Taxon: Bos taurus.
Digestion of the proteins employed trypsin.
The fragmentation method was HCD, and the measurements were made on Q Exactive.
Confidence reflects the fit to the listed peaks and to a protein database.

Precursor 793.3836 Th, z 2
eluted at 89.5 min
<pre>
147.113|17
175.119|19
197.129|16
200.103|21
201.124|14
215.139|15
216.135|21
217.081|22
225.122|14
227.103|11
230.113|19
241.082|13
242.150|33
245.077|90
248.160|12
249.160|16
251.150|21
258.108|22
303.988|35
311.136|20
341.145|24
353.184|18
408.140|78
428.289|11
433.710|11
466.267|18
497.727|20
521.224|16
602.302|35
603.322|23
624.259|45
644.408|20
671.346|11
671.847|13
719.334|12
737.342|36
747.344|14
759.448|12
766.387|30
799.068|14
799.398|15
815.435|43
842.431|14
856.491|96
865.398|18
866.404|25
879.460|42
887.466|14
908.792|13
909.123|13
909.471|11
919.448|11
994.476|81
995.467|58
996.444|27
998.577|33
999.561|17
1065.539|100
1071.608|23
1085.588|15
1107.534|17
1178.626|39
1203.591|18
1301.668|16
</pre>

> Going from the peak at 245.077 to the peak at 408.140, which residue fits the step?
The separation is 163.063, consistent with tyrosine (Y) at residue mass 163.063.

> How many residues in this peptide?
13 residues.

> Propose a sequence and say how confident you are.
DEYLADLYHFATK
Confidence: 0.99

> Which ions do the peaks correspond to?
147.113 (y1); 248.160 (y2); 466.267 (y4); 603.322 (y5); 766.387 (y6); 1065.539 (y9); 1178.626 (y10); 671.346 (y11 2+); 245.077 (b2); 408.140 (b3); 521.224 (b4); 217.081 (a2); 671.847 (y11 2+ M+1)

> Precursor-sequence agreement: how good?
The expected m/z is 793.3803, making the error +4.2 ppm.

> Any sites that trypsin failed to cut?
There are none.